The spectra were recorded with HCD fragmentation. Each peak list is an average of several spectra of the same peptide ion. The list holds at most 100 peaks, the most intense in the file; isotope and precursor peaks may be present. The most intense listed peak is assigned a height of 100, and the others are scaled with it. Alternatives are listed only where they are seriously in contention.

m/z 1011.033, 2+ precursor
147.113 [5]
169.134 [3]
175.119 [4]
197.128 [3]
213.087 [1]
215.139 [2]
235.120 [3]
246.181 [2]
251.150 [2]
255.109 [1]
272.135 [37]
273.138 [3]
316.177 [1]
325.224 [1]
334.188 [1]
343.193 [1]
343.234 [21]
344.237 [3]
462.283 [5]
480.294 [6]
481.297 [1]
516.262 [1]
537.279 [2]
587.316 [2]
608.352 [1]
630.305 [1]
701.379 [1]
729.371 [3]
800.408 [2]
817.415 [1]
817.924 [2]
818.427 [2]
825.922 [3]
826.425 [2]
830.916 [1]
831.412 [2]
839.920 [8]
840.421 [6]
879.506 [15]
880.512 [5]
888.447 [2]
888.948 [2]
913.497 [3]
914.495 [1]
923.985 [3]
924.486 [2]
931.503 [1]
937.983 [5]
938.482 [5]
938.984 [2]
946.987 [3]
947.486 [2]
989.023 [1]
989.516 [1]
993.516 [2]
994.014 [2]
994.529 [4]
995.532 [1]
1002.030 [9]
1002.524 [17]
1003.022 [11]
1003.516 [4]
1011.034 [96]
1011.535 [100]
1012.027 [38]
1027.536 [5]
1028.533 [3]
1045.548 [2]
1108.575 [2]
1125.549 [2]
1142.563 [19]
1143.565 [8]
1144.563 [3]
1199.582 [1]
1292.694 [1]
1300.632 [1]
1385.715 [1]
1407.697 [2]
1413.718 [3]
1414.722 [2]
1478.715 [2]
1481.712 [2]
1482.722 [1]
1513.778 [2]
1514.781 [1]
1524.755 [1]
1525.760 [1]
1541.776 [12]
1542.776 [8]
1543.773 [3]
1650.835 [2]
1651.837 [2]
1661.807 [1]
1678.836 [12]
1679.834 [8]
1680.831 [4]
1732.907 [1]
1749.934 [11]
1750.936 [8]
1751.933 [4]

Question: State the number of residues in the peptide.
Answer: Length: 18 residues.

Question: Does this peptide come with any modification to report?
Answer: The answer is yes: deamidation on N2 and deamidation on N10.

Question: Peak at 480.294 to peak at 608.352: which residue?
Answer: Taking the difference yields 128.058, in agreement with glutamine (Q), residue mass 128.059.

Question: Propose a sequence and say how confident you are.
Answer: RN[Deamidated]MINVALNN[Deamidated]GTLQHPVK
Estimated probability: 99%

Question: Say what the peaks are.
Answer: y1+ = 147.113; internal PV-CO = 169.134; internal PV = 197.128; internal TL = 215.139; internal HP = 235.120; y2+ = 246.181; b2-NH3+ = 255.109; b2+ = 272.135; b2+ M+1 = 273.138; y3-H2O+ = 325.224; internal HPV = 334.188; internal TLQ = 343.193; y3+ = 343.234; y3+ M+1 = 344.237; y4-H2O+ = 462.283; y4+ = 480.294; y4+ M+1 = 481.297; b4+ = 516.262; y5+ = 608.352; b5+ = 630.305; a6+ = 701.379; b6+ = 729.371; b7+ = 800.408; b15-H2O++ = 830.916; b15-NH3++ = 831.412; b15++ = 839.920; b15++ M+1 = 840.421; y8+ = 879.506; y8+ M+1 = 880.512; b16++ = 888.447; b16++ M+1 = 888.948; b8+ = 913.497; b8+ M+1 = 914.495; y17-H2O++ = 923.985; y17-H2O++ M+1 = 924.486; b17++ = 937.983; b17++ M+1 = 938.482; b17++ M+2 = 938.984; y9+ = 994.529; y9+ M+1 = 995.532; precursor-H2O++ = 1002.030; precursor-NH3++ = 1002.524; precursor-NH3++ M+1 = 1003.022; precursor-NH3++ M+2 = 1003.516; precursor++ = 1011.034; precursor++ M+1 = 1011.535; precursor++ M+2 = 1012.027; b9+ = 1027.536; b9+ M+1 = 1028.533; y10+ = 1108.575; b10+ = 1142.563; b10+ M+1 = 1143.565; b10+ M+2 = 1144.563; b11+ = 1199.582; y12+ = 1292.694; b12+ = 1300.632; a13+ = 1385.715; b13+ = 1413.718; b13+ M+1 = 1414.722; a14+ = 1513.778; a14+ M+1 = 1514.781; b14-NH3+ = 1524.755; b14-NH3+ M+1 = 1525.760; b14+ = 1541.776; b14+ M+1 = 1542.776; b14+ M+2 = 1543.773; a15+ = 1650.835; a15+ M+1 = 1651.837; b15-NH3+ = 1661.807; b15+ = 1678.836; b15+ M+1 = 1679.834; b15+ M+2 = 1680.831; y16-NH3+ = 1732.907; y16+ = 1749.934; y16+ M+1 = 1750.936; y16+ M+2 = 1751.933